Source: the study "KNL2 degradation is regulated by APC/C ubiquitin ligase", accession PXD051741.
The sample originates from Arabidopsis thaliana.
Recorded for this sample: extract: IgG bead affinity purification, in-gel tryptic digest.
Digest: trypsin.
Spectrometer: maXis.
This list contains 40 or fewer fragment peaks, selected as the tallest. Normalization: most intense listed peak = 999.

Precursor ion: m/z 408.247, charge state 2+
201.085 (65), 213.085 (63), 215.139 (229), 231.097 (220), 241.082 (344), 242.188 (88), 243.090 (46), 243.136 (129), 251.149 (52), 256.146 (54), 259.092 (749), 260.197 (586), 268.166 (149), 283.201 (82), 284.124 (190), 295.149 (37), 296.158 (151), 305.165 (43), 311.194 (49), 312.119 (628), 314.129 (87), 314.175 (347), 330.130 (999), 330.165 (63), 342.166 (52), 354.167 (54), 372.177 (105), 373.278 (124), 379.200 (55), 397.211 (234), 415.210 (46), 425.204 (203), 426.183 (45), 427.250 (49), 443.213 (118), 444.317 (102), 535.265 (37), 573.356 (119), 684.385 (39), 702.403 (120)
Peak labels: EEA internal = 330.130, EEA-H2O internal = 312.119, y2 = 260.197, a2 = 215.139, b4-H2O = 425.204, b2 = 243.136, y3 = 373.278, y6 = 702.403, y5 = 573.356, b4 = 443.213, b3 = 372.177, y4 = 444.317, y2-H2O = 242.188, b3-H2O = 354.167, y6-H2O = 684.385
Sequences that fit:
* LEEAIIK (0.75)
Observed mass: 814.479 Da